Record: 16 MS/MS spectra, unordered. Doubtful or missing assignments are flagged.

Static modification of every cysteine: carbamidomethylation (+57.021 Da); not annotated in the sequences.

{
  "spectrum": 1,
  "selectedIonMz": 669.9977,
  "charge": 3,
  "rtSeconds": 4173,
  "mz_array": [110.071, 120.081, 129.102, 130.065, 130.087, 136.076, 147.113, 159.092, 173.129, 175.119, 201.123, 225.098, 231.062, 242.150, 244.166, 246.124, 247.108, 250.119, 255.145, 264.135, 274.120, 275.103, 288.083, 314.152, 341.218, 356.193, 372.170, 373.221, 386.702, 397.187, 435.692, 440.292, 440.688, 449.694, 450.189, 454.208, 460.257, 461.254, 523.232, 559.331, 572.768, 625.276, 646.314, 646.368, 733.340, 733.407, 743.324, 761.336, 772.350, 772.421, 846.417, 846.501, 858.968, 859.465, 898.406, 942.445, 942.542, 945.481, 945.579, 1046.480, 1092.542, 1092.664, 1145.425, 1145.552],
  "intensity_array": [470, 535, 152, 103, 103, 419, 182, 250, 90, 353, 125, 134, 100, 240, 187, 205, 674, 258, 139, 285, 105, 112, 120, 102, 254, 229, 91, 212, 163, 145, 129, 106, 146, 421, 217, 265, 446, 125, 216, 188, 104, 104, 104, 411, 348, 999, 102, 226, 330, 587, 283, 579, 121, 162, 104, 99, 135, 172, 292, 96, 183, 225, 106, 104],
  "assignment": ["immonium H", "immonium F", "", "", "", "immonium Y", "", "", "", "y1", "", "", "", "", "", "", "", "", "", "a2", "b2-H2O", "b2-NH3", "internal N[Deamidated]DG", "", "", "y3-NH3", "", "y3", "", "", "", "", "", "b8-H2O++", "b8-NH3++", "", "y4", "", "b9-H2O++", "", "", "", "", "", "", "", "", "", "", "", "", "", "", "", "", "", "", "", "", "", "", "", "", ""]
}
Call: QYN[Deamidated]DGLSHFVISSVSPTR
Estimated probability: 45%
Alternatives: Q[Deamidated]YNDGLSHFVISSVSPTR (10%)
Same sequence; the site is what is uncertain.

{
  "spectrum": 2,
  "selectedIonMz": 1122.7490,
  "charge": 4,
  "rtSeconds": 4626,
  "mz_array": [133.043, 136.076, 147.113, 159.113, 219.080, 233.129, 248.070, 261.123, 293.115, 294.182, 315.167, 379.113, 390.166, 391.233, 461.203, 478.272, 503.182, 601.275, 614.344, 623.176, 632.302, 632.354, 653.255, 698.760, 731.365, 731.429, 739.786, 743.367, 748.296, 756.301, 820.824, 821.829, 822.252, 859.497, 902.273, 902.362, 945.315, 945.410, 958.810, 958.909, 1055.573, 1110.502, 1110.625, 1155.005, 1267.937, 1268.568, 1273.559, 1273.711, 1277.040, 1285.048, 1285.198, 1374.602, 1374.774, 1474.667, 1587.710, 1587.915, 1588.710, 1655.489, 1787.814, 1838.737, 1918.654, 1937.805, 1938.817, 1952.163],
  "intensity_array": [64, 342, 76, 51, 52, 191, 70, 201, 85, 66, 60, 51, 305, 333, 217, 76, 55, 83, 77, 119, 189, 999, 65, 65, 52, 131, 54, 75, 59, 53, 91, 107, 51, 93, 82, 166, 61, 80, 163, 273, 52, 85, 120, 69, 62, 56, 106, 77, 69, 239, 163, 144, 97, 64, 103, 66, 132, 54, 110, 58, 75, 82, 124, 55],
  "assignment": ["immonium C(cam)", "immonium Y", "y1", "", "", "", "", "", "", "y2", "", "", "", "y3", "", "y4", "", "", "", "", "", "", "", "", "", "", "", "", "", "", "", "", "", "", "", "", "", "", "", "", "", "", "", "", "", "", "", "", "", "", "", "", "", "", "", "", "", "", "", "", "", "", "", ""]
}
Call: [Acetyl]-MSCMDNKDGSCSVEYIPYEAGTYSLNVTYGGHQVPGSPFK
Estimated probability: 60%

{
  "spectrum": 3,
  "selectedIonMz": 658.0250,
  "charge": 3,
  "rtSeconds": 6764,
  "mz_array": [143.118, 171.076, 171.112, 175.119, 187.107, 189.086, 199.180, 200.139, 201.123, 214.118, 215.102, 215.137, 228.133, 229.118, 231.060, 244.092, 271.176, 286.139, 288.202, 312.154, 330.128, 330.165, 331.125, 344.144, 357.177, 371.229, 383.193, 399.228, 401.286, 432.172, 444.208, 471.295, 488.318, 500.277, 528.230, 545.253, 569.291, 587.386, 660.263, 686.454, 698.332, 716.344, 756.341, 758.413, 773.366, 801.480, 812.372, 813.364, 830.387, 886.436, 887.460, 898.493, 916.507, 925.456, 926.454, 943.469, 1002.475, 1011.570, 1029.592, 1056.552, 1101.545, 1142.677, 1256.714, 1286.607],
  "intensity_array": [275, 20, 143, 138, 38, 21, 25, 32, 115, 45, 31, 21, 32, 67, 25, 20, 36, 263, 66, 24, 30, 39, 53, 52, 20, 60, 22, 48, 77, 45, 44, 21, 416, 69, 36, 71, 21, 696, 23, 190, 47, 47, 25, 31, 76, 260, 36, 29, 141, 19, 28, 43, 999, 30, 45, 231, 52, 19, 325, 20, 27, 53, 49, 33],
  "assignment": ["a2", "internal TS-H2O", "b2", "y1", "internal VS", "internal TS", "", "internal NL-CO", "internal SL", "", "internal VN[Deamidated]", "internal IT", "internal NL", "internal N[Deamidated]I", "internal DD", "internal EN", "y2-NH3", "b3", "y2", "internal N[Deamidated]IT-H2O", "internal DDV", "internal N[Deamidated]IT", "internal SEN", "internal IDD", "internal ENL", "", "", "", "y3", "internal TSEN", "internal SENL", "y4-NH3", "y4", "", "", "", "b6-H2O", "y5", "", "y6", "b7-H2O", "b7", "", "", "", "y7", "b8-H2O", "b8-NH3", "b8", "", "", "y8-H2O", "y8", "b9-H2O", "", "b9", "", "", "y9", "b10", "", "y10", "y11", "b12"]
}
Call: AVN[Deamidated]ITSENLIDDVVSLIR
Estimated probability: 99%
Modified residues: deamidation on N3; Elemental formula: C85H146N22O31; Backbone bonds with an ion: 13 of 17; From protein: Complement component C9 (C9, P02748)

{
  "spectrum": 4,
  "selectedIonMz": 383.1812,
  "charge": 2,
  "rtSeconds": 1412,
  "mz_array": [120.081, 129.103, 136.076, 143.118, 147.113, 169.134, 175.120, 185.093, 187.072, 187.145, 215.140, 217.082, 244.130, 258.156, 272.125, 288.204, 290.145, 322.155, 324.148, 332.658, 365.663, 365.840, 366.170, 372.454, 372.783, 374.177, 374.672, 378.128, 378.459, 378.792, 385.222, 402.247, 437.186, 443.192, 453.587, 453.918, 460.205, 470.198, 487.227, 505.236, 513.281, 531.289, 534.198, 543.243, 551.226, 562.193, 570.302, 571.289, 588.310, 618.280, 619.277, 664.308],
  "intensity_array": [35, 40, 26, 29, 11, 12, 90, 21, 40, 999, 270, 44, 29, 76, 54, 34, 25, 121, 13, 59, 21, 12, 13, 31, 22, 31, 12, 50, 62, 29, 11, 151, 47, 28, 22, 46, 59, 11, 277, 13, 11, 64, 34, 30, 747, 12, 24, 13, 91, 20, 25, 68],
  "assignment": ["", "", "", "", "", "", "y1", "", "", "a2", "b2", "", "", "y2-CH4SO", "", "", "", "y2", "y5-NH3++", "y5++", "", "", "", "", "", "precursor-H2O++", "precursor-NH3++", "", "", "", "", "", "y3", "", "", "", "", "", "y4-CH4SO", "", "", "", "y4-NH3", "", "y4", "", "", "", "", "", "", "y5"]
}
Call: TLNDM[Oxidation]R
Estimated probability: 99%
Modified residues: oxidation on M5; Elemental formula: C29H52N10O12S; Backbone bonds with an ion: 5 of 5; From protein: Keratin, type I cytoskeletal 9 (KRT9, P35527)

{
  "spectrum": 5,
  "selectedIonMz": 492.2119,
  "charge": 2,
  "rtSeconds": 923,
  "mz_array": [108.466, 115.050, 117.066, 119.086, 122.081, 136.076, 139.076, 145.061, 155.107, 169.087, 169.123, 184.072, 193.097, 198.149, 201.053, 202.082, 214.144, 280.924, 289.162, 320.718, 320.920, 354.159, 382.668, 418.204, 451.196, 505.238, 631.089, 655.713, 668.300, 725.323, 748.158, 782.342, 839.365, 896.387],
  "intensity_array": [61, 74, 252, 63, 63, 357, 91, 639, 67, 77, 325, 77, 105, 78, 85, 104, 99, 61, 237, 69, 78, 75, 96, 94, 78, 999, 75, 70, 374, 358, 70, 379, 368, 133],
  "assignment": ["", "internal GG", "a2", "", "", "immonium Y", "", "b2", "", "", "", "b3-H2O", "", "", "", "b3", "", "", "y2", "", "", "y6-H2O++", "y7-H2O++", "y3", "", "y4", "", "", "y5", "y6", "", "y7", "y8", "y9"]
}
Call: SGGGGYSQ[Deamidated]NR
Estimated probability: 95%
Modified residues: deamidation on Q8; Elemental formula: C38H58N14O17; Backbone bonds with an ion: 8 of 9; From protein: Heterogeneous nuclear ribonucleoprotein U-like protein 1 (HNRNPUL1, Q9BUJ2)

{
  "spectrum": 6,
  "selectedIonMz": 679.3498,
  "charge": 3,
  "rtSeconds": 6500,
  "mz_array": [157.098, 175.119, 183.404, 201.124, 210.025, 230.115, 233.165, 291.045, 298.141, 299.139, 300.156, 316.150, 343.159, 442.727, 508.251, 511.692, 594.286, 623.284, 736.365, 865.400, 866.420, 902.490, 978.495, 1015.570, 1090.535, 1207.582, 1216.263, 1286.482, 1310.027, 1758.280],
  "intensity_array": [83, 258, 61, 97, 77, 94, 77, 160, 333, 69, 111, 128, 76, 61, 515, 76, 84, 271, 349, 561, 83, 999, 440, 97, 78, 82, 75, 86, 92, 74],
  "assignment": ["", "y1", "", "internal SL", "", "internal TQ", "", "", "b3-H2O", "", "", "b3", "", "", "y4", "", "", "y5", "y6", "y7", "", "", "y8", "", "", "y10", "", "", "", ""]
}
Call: DSLIQSLATQLELDGFER as its M+1 isotope
Estimated probability: 90%
Modified residues: none; Elemental formula: C88H143N23O32; Backbone bonds with an ion: 8 of 17; From protein: DNA repair protein RAD50 (RAD50, Q92878)

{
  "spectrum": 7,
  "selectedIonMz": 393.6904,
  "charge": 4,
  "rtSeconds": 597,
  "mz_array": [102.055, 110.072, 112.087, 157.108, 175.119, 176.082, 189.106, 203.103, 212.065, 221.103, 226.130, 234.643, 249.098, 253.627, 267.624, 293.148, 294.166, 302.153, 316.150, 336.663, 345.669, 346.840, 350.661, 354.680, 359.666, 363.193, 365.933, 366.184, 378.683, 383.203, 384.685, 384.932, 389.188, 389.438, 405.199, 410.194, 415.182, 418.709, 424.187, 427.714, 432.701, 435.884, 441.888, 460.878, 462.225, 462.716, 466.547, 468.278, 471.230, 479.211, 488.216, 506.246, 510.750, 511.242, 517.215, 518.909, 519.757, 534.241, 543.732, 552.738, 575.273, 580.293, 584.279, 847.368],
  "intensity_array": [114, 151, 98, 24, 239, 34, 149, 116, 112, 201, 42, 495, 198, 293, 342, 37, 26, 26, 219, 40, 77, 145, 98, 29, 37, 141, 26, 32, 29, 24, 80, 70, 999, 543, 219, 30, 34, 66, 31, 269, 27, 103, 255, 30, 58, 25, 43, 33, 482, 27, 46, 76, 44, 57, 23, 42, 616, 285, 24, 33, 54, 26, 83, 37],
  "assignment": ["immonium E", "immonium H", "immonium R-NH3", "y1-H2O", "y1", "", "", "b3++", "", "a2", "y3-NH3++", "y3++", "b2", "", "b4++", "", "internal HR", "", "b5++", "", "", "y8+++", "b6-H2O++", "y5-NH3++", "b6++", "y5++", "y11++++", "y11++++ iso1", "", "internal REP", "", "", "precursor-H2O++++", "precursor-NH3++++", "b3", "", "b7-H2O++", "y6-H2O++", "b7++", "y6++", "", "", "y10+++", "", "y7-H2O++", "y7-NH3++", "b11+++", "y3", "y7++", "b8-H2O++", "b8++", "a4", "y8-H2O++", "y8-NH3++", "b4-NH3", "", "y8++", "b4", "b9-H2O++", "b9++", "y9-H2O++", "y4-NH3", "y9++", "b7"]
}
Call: [Gln->pyro-Glu]-QHREPSEQEHRR
Estimated probability: 99%
Modified residues: cyclisation to pyroglutamate on the N-terminus; Elemental formula: C63H98N26O22; Backbone bonds with an ion: 10 of 11; From protein: Smad nuclear-interacting protein 1 (SNIP1, Q8TAD8)

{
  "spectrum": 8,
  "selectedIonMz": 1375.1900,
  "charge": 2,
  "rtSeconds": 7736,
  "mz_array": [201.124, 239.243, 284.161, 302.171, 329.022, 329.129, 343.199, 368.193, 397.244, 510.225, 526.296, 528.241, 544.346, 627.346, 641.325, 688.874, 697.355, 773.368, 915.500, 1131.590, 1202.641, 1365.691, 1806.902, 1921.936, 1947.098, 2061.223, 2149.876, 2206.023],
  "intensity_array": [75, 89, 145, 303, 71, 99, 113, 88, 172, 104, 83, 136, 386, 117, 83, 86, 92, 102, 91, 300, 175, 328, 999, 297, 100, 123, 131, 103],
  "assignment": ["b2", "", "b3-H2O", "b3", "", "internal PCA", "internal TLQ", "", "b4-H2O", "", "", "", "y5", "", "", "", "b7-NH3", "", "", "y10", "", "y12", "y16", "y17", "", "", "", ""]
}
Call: TVTLQGNLDPCALYASEEEIGQLVK as its M+1 isotope
Estimated probability: 80%

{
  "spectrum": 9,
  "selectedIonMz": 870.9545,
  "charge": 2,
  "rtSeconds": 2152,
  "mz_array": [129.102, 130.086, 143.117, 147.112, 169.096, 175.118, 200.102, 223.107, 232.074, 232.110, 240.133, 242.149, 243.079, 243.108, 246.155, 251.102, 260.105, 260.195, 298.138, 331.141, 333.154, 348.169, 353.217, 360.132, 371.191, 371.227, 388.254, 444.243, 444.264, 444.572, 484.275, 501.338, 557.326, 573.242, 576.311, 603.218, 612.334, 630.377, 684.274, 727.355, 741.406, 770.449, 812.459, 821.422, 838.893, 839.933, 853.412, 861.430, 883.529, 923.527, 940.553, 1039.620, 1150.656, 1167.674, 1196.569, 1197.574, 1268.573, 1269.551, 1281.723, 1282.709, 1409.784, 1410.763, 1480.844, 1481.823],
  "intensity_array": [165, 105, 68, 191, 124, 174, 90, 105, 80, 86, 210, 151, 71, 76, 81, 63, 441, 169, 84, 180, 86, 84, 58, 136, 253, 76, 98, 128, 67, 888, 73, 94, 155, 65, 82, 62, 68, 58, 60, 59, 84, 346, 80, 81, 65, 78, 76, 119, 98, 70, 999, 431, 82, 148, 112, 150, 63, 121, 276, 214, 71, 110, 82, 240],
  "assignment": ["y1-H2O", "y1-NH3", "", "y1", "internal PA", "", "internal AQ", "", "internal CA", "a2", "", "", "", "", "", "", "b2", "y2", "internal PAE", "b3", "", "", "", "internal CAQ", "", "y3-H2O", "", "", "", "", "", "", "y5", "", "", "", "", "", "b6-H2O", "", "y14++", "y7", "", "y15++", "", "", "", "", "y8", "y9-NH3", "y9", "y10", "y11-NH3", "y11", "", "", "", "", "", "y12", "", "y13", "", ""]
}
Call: VCAQN[Deamidated]QVGIGRPAELK
Estimated probability: 50%
Alternatives: VCAQ[Deamidated]NQVGIGRPAELK (40%); VCAQNQ[Deamidated]VGIGRPAELK (10%)
Same sequence; the site is what is uncertain.
From protein: Titin (TTN, Q8WZ42)

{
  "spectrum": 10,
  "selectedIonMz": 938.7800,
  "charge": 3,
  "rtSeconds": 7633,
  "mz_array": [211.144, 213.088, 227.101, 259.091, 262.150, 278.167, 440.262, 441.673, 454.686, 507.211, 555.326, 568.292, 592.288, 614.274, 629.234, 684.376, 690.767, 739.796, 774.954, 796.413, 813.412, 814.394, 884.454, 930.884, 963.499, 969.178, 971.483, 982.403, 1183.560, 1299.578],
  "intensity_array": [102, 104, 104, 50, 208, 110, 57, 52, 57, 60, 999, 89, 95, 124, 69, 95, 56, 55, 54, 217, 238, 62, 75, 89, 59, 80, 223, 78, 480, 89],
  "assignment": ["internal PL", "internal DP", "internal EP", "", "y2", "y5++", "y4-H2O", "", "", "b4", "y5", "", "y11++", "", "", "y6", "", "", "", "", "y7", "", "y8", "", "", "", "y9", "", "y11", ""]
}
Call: LDDYLN[Deamidated]TPLLDEIDPDSAEEPPVSR
Estimated probability: 80%
Alternatives: LDDYLNTPLLDEIDPDSAEEPPVSR as its M+1 isotope (10%)
The extra dalton could be deamidation or an isotope peak.
From protein: Chloride intracellular channel protein 2 (CLIC2, O15247)

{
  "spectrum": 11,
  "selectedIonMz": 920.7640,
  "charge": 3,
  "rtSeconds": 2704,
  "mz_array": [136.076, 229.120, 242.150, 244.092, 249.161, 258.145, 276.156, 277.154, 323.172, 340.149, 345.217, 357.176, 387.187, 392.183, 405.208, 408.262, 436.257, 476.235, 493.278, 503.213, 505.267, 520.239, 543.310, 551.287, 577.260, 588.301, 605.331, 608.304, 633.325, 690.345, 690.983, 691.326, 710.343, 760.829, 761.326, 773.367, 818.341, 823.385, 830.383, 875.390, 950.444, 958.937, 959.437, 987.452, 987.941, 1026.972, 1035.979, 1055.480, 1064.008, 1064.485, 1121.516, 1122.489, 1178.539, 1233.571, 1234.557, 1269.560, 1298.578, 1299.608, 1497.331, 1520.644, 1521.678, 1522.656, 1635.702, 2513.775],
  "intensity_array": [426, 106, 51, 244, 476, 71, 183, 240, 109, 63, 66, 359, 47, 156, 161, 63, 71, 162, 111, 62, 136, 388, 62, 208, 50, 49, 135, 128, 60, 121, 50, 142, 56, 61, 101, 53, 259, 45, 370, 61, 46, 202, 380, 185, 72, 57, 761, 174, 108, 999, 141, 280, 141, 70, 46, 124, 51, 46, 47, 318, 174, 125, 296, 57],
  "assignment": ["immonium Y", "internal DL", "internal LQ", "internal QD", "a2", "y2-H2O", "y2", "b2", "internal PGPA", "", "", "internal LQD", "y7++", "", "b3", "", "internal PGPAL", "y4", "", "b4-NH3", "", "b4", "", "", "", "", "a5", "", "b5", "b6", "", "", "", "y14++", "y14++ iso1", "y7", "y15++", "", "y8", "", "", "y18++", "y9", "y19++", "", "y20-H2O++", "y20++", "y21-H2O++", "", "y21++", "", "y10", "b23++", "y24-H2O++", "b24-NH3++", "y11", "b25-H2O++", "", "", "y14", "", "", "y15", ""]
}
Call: YLQDLGPGPALN[Deamidated]GGHFYEGPAEAEEK
Estimated probability: 99%
Modified residues: deamidation on N12; Elemental formula: C124H178N30O42; Backbone bonds with an ion: 17 of 25; From protein: Homeobox protein aristaless-like 3 (ALX3, O95076)

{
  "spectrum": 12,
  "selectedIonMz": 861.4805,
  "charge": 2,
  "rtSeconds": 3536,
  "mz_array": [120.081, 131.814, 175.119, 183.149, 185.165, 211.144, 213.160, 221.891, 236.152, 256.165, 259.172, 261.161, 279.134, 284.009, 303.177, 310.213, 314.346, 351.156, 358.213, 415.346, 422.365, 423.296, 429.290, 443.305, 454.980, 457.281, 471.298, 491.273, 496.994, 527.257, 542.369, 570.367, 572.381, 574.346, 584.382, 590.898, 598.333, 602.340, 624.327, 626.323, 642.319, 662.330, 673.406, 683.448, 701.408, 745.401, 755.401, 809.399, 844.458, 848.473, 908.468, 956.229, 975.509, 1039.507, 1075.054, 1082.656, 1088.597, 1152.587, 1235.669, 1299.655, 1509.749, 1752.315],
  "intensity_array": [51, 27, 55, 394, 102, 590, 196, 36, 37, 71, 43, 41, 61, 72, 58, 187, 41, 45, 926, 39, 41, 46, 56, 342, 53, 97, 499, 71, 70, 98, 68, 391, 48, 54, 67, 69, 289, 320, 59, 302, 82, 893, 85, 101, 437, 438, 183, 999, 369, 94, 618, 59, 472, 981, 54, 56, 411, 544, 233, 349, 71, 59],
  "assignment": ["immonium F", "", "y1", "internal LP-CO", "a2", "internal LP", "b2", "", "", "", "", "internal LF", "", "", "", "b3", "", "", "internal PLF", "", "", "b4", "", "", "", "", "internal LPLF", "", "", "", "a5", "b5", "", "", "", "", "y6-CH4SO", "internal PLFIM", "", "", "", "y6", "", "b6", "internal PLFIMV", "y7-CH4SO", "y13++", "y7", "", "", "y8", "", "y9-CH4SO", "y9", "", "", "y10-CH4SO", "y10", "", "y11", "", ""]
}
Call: VLPLFIMVFPGM[Oxidation]VSR
Estimated probability: 99%
Modified residues: oxidation on M12; Elemental formula: C82H132N18O18S2; Backbone bonds with an ion: 9 of 14; From protein: Sodium/myo-inositol cotransporter 2 (SLC5A11, Q8WWX8)

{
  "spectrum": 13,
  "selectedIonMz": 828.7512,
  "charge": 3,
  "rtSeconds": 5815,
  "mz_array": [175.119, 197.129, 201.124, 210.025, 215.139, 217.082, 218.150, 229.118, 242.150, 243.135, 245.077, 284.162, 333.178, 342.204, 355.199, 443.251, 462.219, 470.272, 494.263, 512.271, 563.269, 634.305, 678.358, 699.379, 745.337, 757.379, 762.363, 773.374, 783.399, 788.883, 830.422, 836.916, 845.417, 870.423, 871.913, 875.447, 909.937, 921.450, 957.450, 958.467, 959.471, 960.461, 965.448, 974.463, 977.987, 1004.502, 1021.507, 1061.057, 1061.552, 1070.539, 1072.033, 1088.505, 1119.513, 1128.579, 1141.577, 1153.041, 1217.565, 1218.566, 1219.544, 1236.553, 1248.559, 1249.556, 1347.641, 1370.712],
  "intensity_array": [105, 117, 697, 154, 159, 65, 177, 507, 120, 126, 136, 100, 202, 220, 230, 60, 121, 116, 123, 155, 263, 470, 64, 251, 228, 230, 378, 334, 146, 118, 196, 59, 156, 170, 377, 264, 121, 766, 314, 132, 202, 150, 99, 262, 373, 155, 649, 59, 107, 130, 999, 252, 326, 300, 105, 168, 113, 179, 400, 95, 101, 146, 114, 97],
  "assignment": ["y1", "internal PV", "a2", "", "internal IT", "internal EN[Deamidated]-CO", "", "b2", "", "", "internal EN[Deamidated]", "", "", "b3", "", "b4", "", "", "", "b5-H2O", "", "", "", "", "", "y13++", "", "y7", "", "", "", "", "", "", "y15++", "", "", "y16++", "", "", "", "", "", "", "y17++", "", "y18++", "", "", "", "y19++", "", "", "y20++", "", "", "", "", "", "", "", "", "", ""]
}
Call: DIITSIVNDLNIREN[Deamidated]NCPVGAR
Estimated probability: 60%
Alternatives: DIITSIVNDLN[Deamidated]IRENNCPVGAR (25%)
Same sequence; the site is what is uncertain.
From protein: Collagen alpha-5(VI) chain (COL6A5, A8TX70)

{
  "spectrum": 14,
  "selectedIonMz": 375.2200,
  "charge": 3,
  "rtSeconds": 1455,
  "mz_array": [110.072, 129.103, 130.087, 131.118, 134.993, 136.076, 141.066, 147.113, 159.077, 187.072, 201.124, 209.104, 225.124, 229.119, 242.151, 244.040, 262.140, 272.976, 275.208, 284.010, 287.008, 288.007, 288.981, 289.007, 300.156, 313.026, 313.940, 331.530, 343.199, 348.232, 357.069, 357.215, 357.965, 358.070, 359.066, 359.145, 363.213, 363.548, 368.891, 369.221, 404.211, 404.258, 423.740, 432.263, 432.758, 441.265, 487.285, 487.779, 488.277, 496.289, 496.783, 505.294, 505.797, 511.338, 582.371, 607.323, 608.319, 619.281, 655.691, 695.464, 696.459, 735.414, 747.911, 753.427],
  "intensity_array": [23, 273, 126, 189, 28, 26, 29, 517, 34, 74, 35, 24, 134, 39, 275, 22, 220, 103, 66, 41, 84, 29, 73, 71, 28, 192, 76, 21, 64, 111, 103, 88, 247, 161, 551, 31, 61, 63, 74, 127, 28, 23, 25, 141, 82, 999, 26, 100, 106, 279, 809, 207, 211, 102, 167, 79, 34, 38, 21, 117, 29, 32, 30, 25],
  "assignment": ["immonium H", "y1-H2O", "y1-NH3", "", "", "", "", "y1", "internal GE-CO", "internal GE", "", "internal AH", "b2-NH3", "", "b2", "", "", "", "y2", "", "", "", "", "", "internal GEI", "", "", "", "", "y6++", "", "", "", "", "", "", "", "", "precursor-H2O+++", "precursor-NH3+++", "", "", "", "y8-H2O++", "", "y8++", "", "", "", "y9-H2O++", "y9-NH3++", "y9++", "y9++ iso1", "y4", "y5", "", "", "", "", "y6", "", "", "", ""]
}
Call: LQGEIAHVKK as its M+1 isotope
Estimated probability: 75%
Alternatives: LQ[Deamidated]GEIAHVKK (15%)
The extra dalton could be deamidation or an isotope peak.
From protein: Keratin, type II cytoskeletal 2 epidermal (KRT2, P35908)

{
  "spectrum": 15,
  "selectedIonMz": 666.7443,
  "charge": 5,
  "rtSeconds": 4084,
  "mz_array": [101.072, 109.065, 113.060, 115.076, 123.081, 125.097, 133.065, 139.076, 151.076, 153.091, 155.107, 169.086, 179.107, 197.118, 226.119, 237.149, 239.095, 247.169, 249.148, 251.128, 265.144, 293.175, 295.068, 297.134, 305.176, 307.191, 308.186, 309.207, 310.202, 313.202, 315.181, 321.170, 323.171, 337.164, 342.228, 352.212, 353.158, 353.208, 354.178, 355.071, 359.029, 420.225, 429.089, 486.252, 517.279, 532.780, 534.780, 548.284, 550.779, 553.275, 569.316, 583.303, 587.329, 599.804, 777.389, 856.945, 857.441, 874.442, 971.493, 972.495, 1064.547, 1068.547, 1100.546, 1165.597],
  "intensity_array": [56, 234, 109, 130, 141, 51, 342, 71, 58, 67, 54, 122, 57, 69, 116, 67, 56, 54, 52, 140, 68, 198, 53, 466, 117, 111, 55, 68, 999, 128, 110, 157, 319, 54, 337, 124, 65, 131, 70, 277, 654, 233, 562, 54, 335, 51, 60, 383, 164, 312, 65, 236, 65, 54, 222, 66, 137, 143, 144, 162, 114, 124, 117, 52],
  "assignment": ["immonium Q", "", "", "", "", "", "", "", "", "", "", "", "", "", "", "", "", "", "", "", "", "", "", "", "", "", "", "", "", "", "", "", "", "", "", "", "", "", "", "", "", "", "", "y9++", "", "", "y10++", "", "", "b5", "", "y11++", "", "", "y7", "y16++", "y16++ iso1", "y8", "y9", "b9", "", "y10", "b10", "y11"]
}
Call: APQQQPPPQQPPPPQPPPQQPPPPPSYSPAR as its M+1 isotope
Estimated probability: 90%
Modified residues: none; Elemental formula: C152H226N42O43; Backbone bonds with an ion: 9 of 30; From protein: Heterogeneous nuclear ribonucleoprotein U-like protein 1 (HNRNPUL1, Q9BUJ2)

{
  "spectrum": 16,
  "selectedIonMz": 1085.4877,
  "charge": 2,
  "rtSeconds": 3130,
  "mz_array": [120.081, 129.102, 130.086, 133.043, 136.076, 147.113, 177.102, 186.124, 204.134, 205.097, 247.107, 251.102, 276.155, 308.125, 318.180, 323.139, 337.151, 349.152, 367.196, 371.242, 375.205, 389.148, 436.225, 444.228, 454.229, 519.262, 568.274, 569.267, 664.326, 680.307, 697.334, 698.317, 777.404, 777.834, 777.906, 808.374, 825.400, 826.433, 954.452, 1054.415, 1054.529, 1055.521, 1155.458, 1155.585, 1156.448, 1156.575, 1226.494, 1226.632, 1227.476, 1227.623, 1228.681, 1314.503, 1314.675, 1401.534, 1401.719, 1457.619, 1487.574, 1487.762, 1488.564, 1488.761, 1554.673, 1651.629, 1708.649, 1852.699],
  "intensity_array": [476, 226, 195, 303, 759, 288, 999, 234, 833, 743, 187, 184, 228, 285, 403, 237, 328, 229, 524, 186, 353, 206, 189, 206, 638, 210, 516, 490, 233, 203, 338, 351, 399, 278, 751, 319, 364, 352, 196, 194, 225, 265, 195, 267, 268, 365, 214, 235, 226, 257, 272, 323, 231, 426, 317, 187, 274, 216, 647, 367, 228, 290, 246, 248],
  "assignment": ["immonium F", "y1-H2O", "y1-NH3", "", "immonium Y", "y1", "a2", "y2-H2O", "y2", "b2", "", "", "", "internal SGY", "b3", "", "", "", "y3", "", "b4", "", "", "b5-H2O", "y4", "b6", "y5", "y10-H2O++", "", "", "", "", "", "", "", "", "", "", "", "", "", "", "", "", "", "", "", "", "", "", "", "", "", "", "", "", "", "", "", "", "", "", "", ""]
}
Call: GFLGSGYSSSATTQQENSYGK as its M+1 isotope
Estimated probability: 35%
Alternatives: GFLGSGYSSSATTQ[Deamidated]QENSYGK (25%); GFLGSGYSSSATTQQ[Deamidated]ENSYGK (20%); GFLGSGYSSSATTQQEN[Deamidated]SYGK (10%)
From protein: Synemin (SYNM, O15061)

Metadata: The sample was sourced from Homo sapiens. For digestion, trypsin was used. The fragments were produced by HCD.